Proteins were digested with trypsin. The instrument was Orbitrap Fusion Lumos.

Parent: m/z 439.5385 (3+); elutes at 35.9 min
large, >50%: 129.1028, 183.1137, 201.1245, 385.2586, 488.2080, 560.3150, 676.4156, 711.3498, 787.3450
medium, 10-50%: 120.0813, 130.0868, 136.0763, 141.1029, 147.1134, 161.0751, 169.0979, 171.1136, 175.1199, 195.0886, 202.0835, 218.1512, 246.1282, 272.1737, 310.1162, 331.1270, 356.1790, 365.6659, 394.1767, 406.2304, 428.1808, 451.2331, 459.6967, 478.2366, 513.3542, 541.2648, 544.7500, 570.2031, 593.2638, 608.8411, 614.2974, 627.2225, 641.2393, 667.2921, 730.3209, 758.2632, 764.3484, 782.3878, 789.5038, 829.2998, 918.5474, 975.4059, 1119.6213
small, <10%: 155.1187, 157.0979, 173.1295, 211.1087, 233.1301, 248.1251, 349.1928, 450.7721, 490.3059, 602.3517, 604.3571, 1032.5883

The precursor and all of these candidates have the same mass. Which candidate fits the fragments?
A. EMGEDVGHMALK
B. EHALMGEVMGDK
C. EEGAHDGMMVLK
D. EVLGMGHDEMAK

EVLGMGHDEMAK, choice D. How many b and y ions match? 1 for A, 2 for B, 2 for C and 13 for D.

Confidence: 0.99
Explained peaks: {"129.1028": "y(1)-H2O", "130.0868": "y(1)-NH3", "147.1134": "y(1)", "201.1245": "a(2)", "211.1087": "b(2)-H2O", "218.1512": "y(2)", "310.1162": "internal GHD", "349.1928": "y(3)", "365.6659": "y(6)²⁺", "394.1767": "y(7)²⁺", "459.6967": "y(8)²⁺", "478.2366": "y(4)", "488.2080": "y(9)²⁺", "544.7500": "y(10)²⁺", "593.2638": "y(5)", "730.3209": "y(6)", "787.3450": "y(7)", "975.4059": "y(9)"}
Likely also present: TPSNELYKPLR/3 at m/z 439.91, with y(1) 175.1199, y(3) 385.2586, y(4) 513.3542, y(5) 676.4156, y(6) 789.5038, y(7) 918.5474, y(8) 1032.5883, y(9) 1119.6213